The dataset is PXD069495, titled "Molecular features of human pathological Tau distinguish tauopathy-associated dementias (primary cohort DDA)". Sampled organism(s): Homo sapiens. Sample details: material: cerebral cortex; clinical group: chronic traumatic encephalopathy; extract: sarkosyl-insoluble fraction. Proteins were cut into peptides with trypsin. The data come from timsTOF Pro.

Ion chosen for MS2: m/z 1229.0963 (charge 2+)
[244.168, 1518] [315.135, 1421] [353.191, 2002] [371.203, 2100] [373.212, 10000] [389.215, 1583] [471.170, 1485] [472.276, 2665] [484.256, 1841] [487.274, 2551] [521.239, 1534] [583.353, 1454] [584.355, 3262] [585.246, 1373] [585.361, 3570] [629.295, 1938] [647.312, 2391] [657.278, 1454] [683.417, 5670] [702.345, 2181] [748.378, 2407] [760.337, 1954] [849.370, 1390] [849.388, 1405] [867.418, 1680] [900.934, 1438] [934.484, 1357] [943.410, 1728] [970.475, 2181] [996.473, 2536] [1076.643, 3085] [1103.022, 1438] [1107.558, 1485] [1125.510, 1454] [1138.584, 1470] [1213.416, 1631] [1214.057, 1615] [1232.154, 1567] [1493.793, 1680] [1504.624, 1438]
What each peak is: 244.17 = y2, 373.21 = y3, 472.28 = y4, 585.36 = y5, 629.30 = b5-H2O, 647.31 = b5, 760.34 = b6-H2O, 849.39 = b7, 970.48 = y16²⁺, 1493.79 = y12
First choice: EQLFEMADQYQYQVVLVEPK (prob. 85%); else anything else (prob. 15%)
Bond coverage: 8 of 19 | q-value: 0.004 | Protein: 2',3'-cyclic-nucleotide 3'-phosphodiesterase (CNP, P09543) | Taxon: Homo sapiens